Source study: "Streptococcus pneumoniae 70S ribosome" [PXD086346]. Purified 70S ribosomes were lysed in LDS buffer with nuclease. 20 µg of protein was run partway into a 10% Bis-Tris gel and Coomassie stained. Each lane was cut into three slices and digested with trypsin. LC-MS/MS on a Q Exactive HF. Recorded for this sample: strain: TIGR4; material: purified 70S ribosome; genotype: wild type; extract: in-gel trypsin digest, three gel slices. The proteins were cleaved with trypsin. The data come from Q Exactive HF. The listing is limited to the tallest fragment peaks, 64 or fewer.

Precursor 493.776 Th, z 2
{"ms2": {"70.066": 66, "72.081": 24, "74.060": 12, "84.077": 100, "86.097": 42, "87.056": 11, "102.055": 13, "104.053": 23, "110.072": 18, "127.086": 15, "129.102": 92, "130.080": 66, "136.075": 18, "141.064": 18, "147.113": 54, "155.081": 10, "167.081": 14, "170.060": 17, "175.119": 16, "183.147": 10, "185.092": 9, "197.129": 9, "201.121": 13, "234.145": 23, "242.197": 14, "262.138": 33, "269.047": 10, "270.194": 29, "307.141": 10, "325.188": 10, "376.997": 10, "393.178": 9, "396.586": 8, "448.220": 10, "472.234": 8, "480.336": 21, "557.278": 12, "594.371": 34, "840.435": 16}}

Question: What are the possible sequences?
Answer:
* RIPLNMDK	0.99

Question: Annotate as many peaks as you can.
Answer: 70.066 (imm(P)), 86.097 (imm(L/I)), 87.056 (imm(N)), 104.053 (imm(M)), 129.102 (y1-H2O), 147.113 (y1), 242.197 (a2), 262.138 (y2), 270.194 (b2), 325.188 (int. PLN), 393.178 (y3), 480.336 (b4), 594.371 (b5), 840.435 (b7)